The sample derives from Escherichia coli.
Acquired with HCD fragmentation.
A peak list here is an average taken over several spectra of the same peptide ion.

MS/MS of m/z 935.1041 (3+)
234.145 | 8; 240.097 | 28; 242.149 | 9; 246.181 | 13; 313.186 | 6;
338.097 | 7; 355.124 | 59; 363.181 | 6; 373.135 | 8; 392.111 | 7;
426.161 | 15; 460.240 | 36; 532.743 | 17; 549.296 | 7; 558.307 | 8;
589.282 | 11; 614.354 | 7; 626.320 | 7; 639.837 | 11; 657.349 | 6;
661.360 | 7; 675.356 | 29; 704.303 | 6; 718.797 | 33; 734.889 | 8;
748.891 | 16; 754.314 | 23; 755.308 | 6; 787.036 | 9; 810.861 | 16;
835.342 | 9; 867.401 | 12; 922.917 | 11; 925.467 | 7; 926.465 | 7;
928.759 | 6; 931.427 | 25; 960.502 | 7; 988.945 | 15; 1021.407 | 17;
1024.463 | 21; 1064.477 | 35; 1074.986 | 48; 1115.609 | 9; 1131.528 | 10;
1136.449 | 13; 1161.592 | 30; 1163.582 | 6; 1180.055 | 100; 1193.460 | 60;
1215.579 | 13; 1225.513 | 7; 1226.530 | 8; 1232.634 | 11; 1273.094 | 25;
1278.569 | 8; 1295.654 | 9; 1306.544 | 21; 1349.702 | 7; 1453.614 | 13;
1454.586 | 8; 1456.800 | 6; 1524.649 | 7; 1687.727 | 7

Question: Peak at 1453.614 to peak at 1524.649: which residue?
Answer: The spacing comes out at 71.035. That corresponds to alanine (A), residue mass 71.037.

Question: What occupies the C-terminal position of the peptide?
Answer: Residue: lysine (K).

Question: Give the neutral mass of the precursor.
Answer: 2802.290 Da, which is the difference m/z − 1.00728 multiplied by 3.

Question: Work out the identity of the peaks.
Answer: 234.15 (y2 +SK), 460.24 (y4 +PE), 589.28 (y5 +E), 704.30 (y6 +D), 835.34 (y7 +M), 1021.41 (y9 +GE), 1136.45 (y10 +D), 1193.46 (y11 +G), 1306.54 (y12 +L), 1453.61 (y13 +F), 1524.65 (y14 +A), 1687.73 (y15 +Y), 718.80 (y13-NH3(2+)), 754.31 (y14-NH3(2+))

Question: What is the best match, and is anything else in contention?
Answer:
#1 GLKDTSK[Carboxymethyl]QTVYAFLGDGEMDEPESK - 99%

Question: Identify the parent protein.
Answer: Pyruvate dehydrogenase E1 component (aceE, P0AFG8), residues 216 to 240.